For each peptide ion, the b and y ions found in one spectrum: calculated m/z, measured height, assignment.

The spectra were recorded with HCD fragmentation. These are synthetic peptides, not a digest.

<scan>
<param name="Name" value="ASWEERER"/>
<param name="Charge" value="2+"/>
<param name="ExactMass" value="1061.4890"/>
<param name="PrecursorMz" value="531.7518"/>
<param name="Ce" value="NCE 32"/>
<mz_values>159.076 175.119 295.156 304.162 345.156 359.678 452.717 460.263 474.198 496.233 589.305 718.348 759.342 888.385 904.427</mz_values>
<intensity_values>18 100 50 12 5 8 45 21 9 46 12 14 15 79 8</intensity_values>
<ann>"b2" "y1" "y4++" "y2" "b3" "y5++" "y6++" "y3" "b4" "y7++" "y4" "y5" "b6" "b7" "y6"</ann>
</scan>

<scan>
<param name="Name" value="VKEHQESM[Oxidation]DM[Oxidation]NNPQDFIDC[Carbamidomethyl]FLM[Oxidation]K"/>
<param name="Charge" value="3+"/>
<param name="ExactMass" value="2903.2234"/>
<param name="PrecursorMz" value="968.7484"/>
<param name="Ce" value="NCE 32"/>
<mz_values>147.113 228.171 294.148 407.232 494.272 550.737 554.301 622.331 624.255 681.277 714.331 715.328 738.298 751.373 829.358 829.371 838.405 850.854 908.367 942.442 985.441 1089.511 1100.468 1204.538 1332.596 1361.546 1429.649 1475.589</mz_values>
<intensity_values>24 14 80 33 37 29 24 26 13 36 68 100 64 34 80 80 20 10 15 47 18 50 35 68 19 12 78 39</intensity_values>
<ann>"y1" "b2" "y2" "y3" "b4" "b9++" "y4" "b5" "b10++" "b11++" "y5" "y11++" "b12++" "b6" "y6" "y13++" "b7" "b14++" "b15++" "y7" "b8" "y8" "b9" "y9" "y10" "b11" "y11" "b12"</ann>
</scan>

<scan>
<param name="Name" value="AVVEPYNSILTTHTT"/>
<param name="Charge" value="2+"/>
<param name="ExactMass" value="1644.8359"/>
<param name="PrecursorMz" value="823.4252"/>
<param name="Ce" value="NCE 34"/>
<mz_values>120.066 171.113 221.113 270.181 358.172 399.224 459.220 496.277 560.267 624.317 673.352 786.436 873.468 987.511 1150.574 1247.627 1376.669 1475.738</mz_values>
<intensity_values>1 100 3 43 21 7 10 1 17 6 17 5 7 8 4 18 3 1</intensity_values>
<ann>"y1" "b2" "y2" "b3" "y3" "b4" "y4" "b5" "y5" "y11++" "y6" "y7" "y8" "y9" "y10" "y11" "y12" "y13"</ann>
</scan>

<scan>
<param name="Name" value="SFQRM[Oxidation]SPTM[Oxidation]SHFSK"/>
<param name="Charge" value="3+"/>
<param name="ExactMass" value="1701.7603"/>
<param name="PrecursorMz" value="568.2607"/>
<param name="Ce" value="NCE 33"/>
<mz_values>147.113 234.145 235.108 303.156 333.655 376.673 377.171 381.213 425.697 475.724 476.221 518.272 605.304 661.784 666.303 670.808 734.837 752.340 753.335 778.835 808.371 853.387 950.440 951.435</mz_values>
<intensity_values>38 51 47 6 13 10 15 45 6 46 27 27 63 22 14 42 70 56 100 13 15 32 39 26</intensity_values>
<ann>"y1" "y2" "b2" "y5++" "b5++" "y6++" "b6++" "y3" "b7++" "y8++" "b8++" "y4" "y5" "b11++" "b5" "y11++" "y12++" "y6" "b6" "b13++" "y13++" "y7" "y8" "b8"</ann>
</scan>

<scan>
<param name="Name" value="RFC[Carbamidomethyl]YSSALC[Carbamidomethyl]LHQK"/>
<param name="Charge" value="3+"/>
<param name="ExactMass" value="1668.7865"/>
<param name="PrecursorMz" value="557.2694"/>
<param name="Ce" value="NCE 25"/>
<mz_values>147.113 232.607 263.161 275.171 314.139 343.176 357.655 399.718 401.171 412.230 435.237 436.690 464.207 478.753 493.232 522.269 525.314 573.247 603.800 627.271 629.789 685.345 698.318 714.303 762.348 798.429 801.335 869.466 872.372 956.498 985.456 1043.530 1145.487 1258.571</mz_values>
<intensity_values>13 4 3 20 5 19 12 34 2 26 21 7 26 15 8 6 31 4 1 25 2 100 27 20 17 51 36 20 73 19 20 5 5 6</intensity_values>
<ann>"y1" "b3++" "y4++" "y2" "b4++" "y5++" "b5++" "y6++" "b6++" "y3" "y7++" "b7++" "b3" "y8++" "b8++" "y9++" "y4" "b9++" "y10++" "b4" "b10++" "y5" "b11++" "b5" "b12++" "y6" "b6" "y7" "b7" "y8" "b8" "y9" "b9" "b10"</ann>
</scan>

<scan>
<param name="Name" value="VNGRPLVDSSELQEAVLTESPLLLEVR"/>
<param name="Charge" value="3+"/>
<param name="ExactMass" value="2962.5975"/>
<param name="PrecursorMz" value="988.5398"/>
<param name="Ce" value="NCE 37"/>
<mz_values>175.119 214.119 274.187 403.230 426.240 427.241 469.756 513.272 516.314 577.794 629.398 634.336 635.374 637.378 698.365 736.446 742.482 762.886 798.405 839.535 851.473 926.567 938.505 1025.537 1055.609 1154.580 1156.657 1267.664 1269.741 1368.810 1395.723 1439.847 1524.765 1568.889 1595.802 1694.871</mz_values>
<intensity_values>26 2 34 12 4 15 5 6 14 26 6 11 3 10 16 24 3 23 13 64 31 80 14 11 52 61 100 35 76 28 8 9 10 7 7 6</intensity_values>
<ann>"y1" "b2" "y2" "y3" "b8++" "b4" "b9++" "b10++" "y4" "b11++" "y5" "b12++" "y11++" "b6" "b13++" "b7" "y6" "b14++" "b15++" "y7" "b8" "y8" "b9" "b10" "y9" "b11" "y10" "b12" "y11" "y12" "b13" "y13" "b14" "y14" "b15" "b16"</ann>
</scan>

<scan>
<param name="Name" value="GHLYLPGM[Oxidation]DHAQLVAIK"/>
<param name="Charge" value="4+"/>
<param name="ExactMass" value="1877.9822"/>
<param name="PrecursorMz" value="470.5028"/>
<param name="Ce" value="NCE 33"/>
<mz_values>147.113 195.088 260.197 308.172 331.234 341.190 430.302 432.564 440.274 471.235 497.788 543.386 571.305 584.319 599.816 648.342 668.809 671.445 725.351 742.482 879.541 994.568</mz_values>
<intensity_values>30 42 10 100 13 1 5 13 3 46 2 4 5 17 14 21 1 4 1 5 3 2</intensity_values>
<ann>"y1" "b2" "y2" "b3" "y3" "b6++" "y4" "y12+++" "y8++" "b4" "y9++" "y5" "y10++" "b5" "y11++" "y12++" "b12++" "y6" "b13++" "y7" "y8" "y9"</ann>
</scan>

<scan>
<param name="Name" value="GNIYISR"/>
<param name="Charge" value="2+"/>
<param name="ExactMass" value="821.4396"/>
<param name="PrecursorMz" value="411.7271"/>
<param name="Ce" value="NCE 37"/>
<mz_values>172.072 175.119 262.151 285.156 375.235 538.298 651.382</mz_values>
<intensity_values>66 58 37 4 83 100 25</intensity_values>
<ann>"b2" "y1" "y2" "b3" "y3" "y4" "y5"</ann>
</scan>

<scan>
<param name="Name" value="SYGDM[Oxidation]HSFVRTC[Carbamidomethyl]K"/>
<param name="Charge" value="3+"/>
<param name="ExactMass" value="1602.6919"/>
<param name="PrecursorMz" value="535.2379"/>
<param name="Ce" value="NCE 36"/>
<mz_values>147.113 251.103 307.143 449.234 517.764 564.292 591.281 663.361 677.306 810.429 897.461 1034.520</mz_values>
<intensity_values>28 16 9 10 30 14 15 21 54 36 100 22</intensity_values>
<ann>"y1" "b2" "y2" "y7++" "y8++" "y4" "y9++" "y5" "y11++" "y6" "y7" "y8"</ann>
</scan>

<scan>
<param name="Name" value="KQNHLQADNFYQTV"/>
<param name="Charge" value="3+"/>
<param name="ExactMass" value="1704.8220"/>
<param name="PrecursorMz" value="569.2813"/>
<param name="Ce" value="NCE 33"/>
<mz_values>110.071 118.086 219.134 254.635 257.161 311.177 347.193 375.206 410.725 468.238 508.263 510.256 525.260 598.794 621.347 680.326 749.405 935.469 1049.512 1196.581</mz_values>
<intensity_values>43 74 100 3 6 13 3 10 9 18 25 9 92 90 16 16 14 8 13 9</intensity_values>
<ann>"imm(H)" "y1" "y2" "b4++" "b2" "b5++" "y3" "b6++" "b7++" "b8++" "b4" "y4" "b9++" "b10++" "b5" "b11++" "b6" "b8" "b9" "b10"</ann>
</scan>